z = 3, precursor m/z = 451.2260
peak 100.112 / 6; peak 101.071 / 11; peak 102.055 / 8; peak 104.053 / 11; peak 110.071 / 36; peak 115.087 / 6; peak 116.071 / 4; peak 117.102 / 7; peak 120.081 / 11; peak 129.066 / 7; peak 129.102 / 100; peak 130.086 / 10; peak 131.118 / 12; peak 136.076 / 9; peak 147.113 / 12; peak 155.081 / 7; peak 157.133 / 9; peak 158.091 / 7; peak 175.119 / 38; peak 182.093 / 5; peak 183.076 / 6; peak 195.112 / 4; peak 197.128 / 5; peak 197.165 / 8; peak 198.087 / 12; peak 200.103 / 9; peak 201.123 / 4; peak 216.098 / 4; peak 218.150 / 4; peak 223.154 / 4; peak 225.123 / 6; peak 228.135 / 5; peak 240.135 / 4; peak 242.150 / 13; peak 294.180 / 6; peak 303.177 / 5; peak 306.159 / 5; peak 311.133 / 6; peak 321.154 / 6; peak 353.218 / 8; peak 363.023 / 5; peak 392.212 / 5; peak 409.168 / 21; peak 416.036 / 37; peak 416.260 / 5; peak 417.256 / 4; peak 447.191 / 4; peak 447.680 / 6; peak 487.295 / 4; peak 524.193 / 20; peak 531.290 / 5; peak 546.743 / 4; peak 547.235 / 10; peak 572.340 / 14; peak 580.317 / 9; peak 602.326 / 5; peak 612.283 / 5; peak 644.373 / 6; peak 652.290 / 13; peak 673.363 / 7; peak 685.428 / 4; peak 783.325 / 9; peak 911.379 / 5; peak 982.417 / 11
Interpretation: KLQAQMKDCMR 99%
Mods: none | Molecular formula: C54H98N18O16S3 | Precursor mass error: -0.6 ppm | Intensity explained: 28% | Taxon: Mus musculus | Measured neutral mass: 1350.656 Da
Fragment annotation:
peak 100.112 / 6 = ?; peak 101.071 / 11 = immonium Q; peak 102.055 / 8 = ?; peak 104.053 / 11 = immonium M; peak 110.071 / 36 = ?; peak 115.087 / 6 = ?; peak 116.071 / 4 = ?; peak 117.102 / 7 = ?; peak 120.081 / 11 = ?; peak 129.066 / 7 = ?; peak 129.102 / 100 = ?; peak 130.086 / 10 = ?; peak 131.118 / 12 = ?; peak 136.076 / 9 = ?; peak 147.113 / 12 = ?; peak 155.081 / 7 = ?; peak 157.133 / 9 = ?; peak 158.091 / 7 = y1-NH3; peak 175.119 / 38 = y1; peak 182.093 / 5 = ?; peak 183.076 / 6 = ?; peak 195.112 / 4 = ?; peak 197.128 / 5 = ?; peak 197.165 / 8 = ?; peak 198.087 / 12 = ?; peak 200.103 / 9 = ?; peak 201.123 / 4 = ?; peak 216.098 / 4 = ?; peak 218.150 / 4 = ?; peak 223.154 / 4 = ?; peak 225.123 / 6 = ?; peak 228.135 / 5 = ?; peak 240.135 / 4 = ?; peak 242.150 / 13 = ?; peak 294.180 / 6 = ?; peak 303.177 / 5 = ?; peak 306.159 / 5 = y2; peak 311.133 / 6 = ?; peak 321.154 / 6 = ?; peak 353.218 / 8 = b3-NH3; peak 363.023 / 5 = ?; peak 392.212 / 5 = ?; peak 409.168 / 21 = y3; peak 416.036 / 37 = ?; peak 416.260 / 5 = ?; peak 417.256 / 4 = ?; peak 447.191 / 4 = y7-H2O++; peak 447.680 / 6 = y7-NH3++; peak 487.295 / 4 = ?; peak 524.193 / 20 = y4; peak 531.290 / 5 = ?; peak 546.743 / 4 = y9-H2O++; peak 547.235 / 10 = y9-NH3++; peak 572.340 / 14 = ?; peak 580.317 / 9 = ?; peak 602.326 / 5 = ?; peak 612.283 / 5 = y10++; peak 644.373 / 6 = ?; peak 652.290 / 13 = y5; peak 673.363 / 7 = ?; peak 685.428 / 4 = ?; peak 783.325 / 9 = y6; peak 911.379 / 5 = y7; peak 982.417 / 11 = y8

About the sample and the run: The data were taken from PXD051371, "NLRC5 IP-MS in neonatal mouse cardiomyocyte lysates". The sample was prepared from Mus musculus. Proteolysis was carried out with trypsin. Instrument: Q Exactive HF; fragmentation: HCD.